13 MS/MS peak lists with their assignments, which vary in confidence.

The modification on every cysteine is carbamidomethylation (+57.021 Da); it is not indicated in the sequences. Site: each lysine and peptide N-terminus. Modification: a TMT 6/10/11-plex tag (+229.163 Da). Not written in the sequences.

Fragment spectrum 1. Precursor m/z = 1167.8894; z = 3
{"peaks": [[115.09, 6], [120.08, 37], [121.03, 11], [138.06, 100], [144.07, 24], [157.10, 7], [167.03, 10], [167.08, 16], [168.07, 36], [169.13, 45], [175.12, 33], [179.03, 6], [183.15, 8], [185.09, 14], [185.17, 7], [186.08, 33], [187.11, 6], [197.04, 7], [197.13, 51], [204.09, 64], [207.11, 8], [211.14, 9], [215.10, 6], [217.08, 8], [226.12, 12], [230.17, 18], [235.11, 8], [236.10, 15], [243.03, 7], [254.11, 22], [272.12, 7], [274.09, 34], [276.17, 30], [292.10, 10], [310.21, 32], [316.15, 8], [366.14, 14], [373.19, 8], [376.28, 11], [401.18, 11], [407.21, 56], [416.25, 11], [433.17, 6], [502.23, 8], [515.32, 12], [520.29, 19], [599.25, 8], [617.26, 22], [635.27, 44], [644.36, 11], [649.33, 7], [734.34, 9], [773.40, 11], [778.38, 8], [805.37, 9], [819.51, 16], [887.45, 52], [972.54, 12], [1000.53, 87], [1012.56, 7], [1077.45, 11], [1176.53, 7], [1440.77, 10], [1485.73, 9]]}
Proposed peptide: no reliable match

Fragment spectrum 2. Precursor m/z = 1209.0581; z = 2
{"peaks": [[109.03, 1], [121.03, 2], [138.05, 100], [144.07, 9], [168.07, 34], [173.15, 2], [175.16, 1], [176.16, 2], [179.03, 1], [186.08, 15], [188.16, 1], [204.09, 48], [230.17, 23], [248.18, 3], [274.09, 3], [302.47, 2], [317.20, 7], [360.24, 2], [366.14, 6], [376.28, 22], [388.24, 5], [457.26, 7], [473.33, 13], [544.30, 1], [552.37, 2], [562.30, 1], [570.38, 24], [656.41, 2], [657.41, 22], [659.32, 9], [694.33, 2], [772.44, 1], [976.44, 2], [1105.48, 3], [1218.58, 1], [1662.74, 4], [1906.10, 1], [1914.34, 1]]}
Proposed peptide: SAS[+79.9663]SDTSEELNSQDSPPK 50% / SASSDTS[+79.9663]EELNSQDSPPK 20% / SASSDT[+79.9663]SEELNSQDSPPK 15% / SASS[+79.9663]DTSEELNSQDSPPK 10%
Positional isomers that this scan does not fully resolve.
Peak annotations for the leading candidate: 570.38: y3 | 230.17: cleaved tag | 657.41: y4 | 376.28: y1 | 473.33: y2 | 659.32: b5-H3PO4 | 317.20: b1 | 457.26: b3-H3PO4 | 388.24: b2 | 1662.74: b14-H3PO4 | 1105.48: b9-H3PO4 | 360.24: a2 | 976.44: b8-H3PO4 | 552.37: y3-H2O | 1218.58: b10-H3PO4 | 772.44: y5 | 544.30: b4-H3PO4

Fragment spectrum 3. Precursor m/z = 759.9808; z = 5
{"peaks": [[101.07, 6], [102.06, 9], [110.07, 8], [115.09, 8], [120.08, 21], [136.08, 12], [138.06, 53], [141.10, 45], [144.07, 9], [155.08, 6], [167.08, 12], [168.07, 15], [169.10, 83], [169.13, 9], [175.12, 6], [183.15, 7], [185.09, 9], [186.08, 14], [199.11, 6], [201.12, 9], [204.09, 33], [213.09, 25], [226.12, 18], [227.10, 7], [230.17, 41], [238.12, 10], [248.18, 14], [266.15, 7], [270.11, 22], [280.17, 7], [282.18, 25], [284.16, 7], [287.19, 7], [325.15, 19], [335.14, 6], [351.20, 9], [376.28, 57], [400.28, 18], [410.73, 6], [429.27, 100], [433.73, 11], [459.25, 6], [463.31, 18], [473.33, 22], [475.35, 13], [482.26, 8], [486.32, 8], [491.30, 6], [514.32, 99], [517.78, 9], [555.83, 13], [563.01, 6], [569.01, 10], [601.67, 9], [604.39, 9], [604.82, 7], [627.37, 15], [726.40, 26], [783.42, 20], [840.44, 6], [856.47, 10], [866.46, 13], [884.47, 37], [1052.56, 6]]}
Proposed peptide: no reliable match

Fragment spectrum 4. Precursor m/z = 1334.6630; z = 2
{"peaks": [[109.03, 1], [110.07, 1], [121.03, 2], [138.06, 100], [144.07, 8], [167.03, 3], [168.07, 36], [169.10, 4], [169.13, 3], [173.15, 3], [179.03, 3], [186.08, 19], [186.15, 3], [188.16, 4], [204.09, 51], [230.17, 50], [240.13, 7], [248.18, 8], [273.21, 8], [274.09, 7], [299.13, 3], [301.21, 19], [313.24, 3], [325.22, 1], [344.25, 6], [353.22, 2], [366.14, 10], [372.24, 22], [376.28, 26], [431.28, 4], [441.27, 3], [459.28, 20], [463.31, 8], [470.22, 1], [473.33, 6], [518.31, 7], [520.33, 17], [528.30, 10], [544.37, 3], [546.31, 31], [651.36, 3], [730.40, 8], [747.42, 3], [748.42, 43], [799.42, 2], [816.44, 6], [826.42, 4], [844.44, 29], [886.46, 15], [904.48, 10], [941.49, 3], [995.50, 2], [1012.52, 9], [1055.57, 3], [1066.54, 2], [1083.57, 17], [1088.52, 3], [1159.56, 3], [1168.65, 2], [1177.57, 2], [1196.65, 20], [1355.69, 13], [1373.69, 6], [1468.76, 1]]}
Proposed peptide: unidentified

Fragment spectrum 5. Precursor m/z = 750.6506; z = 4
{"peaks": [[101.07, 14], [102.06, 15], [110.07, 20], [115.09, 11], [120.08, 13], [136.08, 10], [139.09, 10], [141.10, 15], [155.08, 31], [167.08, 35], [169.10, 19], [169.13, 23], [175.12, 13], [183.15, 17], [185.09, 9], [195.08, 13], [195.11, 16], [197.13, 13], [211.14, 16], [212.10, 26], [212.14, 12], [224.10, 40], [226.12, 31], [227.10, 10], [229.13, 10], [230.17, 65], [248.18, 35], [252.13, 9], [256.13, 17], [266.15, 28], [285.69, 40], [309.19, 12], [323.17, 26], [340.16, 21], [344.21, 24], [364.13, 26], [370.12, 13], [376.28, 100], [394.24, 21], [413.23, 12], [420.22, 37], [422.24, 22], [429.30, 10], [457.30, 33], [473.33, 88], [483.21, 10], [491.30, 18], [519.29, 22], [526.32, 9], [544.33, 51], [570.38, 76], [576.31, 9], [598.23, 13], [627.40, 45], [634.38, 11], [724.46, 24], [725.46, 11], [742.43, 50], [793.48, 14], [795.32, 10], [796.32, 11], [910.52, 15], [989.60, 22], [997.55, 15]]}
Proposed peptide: NLSPTPASPNQGPPPQVPVS[+79.9663]PGPPK as its M+1 isotope 98%
Calculated mass: 2997.5731 Da
Matched intensity: 70%
Order not shown by the fragments: P4-T5, P6-A7, P9-P21
Peak annotations: 376.28: y1 | 473.33: y2 | 570.38: y3 | 230.17: cleaved tag | 544.33: b3 | 742.43: b5 | 627.40: y4 | 285.69: y3++ | 420.22: int. PPPQ | 167.08: int. SP-H2O | 457.30: b2 | 226.12: int. PQ | 155.08: int. GP | 212.10: int. PN | 323.17: int. PPQ | 364.13: int. PVS[+79.9663] | 344.21: b1 | 169.13: int. VP-CO | 989.60: y8-H3PO4 | 519.29: int. PPPQV | 422.24: int. PPQV | 340.16: int. PNQ | 169.10: int. PA | 256.13: int. PAS | 195.11: int. PP | 997.55: b8 | 910.52: b7 | 141.10: int. PA-CO | 793.48: y6-H3PO4 | 101.07: imm(Q) | 197.13: int. VP | 429.30: a2 | 252.13: int. GPP | 526.32: b3-H2O | 185.09: int. SP

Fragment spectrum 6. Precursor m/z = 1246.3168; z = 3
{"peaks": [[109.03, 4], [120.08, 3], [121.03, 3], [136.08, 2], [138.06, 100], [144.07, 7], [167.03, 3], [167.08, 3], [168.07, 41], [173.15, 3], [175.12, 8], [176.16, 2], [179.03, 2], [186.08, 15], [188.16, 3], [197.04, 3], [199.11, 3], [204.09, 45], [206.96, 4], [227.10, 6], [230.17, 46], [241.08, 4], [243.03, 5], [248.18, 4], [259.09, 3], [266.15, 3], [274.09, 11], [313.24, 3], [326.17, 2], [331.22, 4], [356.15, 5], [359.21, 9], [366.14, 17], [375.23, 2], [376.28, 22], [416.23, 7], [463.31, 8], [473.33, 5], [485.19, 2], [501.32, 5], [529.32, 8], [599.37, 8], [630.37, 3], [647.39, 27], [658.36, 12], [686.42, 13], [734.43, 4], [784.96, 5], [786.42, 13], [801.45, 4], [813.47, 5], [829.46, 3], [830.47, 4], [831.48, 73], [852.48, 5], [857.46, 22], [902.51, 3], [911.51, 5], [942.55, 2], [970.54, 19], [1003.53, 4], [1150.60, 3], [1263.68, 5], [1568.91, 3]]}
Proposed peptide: no peptide assigned

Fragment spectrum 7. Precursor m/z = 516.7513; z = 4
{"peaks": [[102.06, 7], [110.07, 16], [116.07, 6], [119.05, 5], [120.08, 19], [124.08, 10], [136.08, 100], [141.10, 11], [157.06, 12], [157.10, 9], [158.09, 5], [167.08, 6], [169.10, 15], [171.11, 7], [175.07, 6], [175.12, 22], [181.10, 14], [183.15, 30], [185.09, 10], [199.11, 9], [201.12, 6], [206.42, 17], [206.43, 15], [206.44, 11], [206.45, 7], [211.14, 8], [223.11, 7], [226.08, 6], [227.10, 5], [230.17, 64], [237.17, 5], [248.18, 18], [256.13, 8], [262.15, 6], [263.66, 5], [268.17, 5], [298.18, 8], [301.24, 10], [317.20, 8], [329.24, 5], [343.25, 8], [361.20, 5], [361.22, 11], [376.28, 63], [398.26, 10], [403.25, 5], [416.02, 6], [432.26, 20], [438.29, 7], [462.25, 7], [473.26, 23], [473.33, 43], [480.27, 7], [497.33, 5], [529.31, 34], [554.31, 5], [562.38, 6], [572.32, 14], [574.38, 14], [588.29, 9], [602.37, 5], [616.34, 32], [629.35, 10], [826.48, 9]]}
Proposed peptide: SS[+79.9663]SVGSSSSYPISPAVSR 35% / SSS[+79.9663]VGSSSSYPISPAVSR 30% / SSSVGS[+79.9663]SSSYPISPAVSR 10% / SSSVGSS[+79.9663]SSYPISPAVSR 5%
Positional isomers that this scan does not fully resolve.
Peak annotations for the leading candidate: 136.08: imm(Y) | 230.17: cleaved tag | 529.31: y5 | 616.34: y6 | 473.26: b3-H3PO4 | 175.12: y1 | 432.26: y4 | 572.32: b4-H3PO4 | 361.22: y3 | 629.35: b5-H3PO4 | 826.48: y8 | 256.13: int. SPA | 298.18: int. PIS | 317.20: b1 | 262.15: y2 | 268.17: int. PAV | 158.09: y1-NH3

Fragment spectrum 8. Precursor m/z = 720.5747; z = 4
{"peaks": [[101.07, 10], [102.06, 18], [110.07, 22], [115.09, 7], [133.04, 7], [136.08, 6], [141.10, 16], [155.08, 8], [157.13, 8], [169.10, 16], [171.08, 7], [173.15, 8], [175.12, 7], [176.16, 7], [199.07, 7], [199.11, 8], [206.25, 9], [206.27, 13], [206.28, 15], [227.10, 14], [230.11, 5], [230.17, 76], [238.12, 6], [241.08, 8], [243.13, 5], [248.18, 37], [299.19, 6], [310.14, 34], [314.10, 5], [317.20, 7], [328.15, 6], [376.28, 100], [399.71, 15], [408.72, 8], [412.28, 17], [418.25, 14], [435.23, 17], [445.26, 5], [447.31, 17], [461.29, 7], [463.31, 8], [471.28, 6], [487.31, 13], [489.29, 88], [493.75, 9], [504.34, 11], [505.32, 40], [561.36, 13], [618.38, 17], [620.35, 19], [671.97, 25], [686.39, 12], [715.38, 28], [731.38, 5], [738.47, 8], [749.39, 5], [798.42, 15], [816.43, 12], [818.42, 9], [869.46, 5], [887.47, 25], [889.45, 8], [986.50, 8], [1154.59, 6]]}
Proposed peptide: unidentified

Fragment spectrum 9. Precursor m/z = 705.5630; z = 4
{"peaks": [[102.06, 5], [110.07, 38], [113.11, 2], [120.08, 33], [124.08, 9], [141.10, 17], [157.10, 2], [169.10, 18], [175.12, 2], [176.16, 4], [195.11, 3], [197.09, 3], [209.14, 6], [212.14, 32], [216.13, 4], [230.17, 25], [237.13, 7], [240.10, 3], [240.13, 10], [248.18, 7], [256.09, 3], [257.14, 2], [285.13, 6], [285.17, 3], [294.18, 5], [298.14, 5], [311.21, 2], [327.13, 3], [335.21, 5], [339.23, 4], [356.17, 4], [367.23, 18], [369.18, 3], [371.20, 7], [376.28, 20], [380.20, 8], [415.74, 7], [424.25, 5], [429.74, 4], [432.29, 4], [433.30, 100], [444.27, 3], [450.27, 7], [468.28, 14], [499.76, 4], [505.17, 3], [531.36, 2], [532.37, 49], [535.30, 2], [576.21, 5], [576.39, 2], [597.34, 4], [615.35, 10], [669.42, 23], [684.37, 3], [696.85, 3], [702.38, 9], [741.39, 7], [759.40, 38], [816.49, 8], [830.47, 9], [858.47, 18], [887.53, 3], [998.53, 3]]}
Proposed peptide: unknown

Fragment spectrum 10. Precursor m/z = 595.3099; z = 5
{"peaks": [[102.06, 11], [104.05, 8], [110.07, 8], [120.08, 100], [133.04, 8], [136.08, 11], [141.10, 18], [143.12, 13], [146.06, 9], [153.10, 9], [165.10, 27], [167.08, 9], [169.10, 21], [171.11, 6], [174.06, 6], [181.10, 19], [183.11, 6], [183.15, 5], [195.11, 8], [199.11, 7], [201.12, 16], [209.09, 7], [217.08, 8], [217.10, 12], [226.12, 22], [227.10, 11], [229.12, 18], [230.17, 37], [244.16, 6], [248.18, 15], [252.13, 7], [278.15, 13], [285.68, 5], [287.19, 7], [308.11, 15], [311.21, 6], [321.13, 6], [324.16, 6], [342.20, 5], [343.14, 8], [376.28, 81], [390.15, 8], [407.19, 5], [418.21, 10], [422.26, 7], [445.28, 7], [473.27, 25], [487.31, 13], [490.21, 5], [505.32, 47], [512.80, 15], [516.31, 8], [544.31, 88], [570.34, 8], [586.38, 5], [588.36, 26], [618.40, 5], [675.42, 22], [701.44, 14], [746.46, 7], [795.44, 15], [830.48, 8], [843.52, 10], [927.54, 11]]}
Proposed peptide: unassigned

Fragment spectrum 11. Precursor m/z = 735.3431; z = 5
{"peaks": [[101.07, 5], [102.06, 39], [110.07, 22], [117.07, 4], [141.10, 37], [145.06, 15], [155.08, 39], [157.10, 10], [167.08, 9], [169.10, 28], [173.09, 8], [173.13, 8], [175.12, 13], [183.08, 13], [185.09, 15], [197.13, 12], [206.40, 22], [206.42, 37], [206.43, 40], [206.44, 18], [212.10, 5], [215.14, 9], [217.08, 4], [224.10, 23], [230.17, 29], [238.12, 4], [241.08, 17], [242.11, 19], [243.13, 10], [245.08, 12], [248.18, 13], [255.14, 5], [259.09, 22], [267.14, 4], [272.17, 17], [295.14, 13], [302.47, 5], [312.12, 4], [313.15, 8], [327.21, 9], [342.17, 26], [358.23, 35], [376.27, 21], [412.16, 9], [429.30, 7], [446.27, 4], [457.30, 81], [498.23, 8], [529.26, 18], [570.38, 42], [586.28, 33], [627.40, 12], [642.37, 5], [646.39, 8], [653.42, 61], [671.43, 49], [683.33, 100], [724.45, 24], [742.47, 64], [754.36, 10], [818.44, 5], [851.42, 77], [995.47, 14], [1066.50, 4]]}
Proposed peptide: none found

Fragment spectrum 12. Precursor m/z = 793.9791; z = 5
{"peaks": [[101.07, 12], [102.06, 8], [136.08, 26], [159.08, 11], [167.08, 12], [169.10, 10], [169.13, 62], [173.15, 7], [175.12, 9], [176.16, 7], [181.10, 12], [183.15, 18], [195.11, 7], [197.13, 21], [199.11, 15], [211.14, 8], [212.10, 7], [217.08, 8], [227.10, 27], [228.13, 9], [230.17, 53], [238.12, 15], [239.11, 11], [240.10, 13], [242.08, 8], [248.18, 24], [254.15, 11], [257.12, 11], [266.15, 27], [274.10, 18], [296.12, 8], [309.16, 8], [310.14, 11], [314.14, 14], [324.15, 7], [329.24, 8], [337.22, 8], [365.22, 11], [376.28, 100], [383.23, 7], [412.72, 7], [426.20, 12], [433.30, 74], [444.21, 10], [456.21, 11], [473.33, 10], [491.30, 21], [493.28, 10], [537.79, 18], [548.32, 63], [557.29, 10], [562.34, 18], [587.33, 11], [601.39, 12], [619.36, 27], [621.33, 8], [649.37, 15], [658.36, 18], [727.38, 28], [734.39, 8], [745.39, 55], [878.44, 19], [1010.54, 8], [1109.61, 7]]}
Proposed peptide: unknown

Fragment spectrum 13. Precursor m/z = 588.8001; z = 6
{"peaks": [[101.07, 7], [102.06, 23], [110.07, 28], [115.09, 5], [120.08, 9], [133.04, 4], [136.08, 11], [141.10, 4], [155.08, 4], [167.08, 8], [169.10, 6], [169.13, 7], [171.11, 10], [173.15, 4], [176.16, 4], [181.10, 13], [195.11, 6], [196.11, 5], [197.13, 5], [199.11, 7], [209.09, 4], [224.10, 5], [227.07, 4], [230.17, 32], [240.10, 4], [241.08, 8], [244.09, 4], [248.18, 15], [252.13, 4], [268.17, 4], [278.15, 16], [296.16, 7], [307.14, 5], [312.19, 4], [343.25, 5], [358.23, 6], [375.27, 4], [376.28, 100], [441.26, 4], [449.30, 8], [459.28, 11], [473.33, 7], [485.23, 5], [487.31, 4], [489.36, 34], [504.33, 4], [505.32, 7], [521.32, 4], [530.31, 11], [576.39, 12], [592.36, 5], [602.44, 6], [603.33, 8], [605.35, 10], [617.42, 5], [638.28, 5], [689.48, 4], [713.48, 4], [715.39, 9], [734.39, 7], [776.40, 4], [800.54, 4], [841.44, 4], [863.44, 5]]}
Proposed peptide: not identified

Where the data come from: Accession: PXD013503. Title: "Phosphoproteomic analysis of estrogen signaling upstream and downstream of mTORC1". The biological material was derived from Homo sapiens. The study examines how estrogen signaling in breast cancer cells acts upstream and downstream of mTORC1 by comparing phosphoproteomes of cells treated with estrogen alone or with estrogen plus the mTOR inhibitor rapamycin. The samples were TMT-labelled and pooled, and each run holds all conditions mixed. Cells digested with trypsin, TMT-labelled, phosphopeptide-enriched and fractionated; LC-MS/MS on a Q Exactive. Spectrometer: Q Exactive.